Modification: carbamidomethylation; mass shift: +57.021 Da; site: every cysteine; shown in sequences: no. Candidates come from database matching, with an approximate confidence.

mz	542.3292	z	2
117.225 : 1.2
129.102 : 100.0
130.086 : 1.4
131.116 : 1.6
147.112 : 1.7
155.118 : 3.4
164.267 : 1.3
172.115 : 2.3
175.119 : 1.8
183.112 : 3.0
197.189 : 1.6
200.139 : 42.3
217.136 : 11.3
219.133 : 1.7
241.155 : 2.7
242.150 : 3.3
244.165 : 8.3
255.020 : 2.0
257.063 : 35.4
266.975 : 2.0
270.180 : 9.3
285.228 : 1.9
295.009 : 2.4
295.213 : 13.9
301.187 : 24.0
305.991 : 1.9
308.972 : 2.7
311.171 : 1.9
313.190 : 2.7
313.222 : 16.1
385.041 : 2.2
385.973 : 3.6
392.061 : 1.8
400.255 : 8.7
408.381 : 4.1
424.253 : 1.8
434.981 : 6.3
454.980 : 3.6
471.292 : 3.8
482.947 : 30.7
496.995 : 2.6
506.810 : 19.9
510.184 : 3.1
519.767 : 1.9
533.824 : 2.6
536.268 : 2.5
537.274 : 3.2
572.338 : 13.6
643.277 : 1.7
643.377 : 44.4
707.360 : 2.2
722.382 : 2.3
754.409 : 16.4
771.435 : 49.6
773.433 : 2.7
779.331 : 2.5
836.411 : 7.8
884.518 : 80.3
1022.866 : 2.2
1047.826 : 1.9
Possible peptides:
  AKLQATAVGPK [secure]
Molecular formula: C48H86N14O14 | Monoisotopic mass: 1082.6448 Da | Precursor mass error: -0.9 ppm | Explained intensity: 72% | Bond coverage: 10 of 10 | Source protein: Amyloid beta precursor protein binding family B member 1 (APBB1, O00213) | Location: 38-48 | Residues whose order the peaks leave open: none
Peak assignments: y(1)-H2O 129.102, y(1)-NH3 130.086, y(1) 147.112, b(2)-NH3 183.112, b(2) 200.139, LQ internal 242.150, y(2) 244.165, a(3) 285.228, b(3)-H2O 295.213, y(3) 301.187, y(7)-H2O²⁺ 313.190, b(3) 313.222, y(4) 400.255, b(4)-NH3 424.253, y(5) 471.292, y(10)²⁺ 506.810, y(6) 572.338, y(7) 643.377, y(8)-NH3 754.409, y(8) 771.435, y(9) 884.518

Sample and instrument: The biological source of the sample is Homo sapiens. Fragmentation technique: HCD.